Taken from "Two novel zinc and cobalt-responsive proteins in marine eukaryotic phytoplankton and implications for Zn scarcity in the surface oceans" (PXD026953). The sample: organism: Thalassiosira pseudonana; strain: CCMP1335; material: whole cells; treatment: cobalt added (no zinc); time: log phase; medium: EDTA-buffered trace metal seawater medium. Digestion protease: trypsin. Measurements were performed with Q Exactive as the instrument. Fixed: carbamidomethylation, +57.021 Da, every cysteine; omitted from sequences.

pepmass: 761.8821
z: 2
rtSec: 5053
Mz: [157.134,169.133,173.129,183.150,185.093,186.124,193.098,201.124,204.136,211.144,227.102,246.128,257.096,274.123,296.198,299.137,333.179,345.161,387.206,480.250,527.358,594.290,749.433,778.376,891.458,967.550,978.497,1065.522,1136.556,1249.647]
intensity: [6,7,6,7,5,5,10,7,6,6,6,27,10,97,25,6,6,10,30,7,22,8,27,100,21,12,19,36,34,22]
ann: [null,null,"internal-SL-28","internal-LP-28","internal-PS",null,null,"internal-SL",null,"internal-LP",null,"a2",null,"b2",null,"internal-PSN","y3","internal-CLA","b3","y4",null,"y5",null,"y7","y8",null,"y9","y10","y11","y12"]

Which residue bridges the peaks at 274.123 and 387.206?
The interval measures 113.083 and matches leucine or isoleucine (L/I), residue mass 113.084.

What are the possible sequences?
LCLASSLPSNFGEK - 99%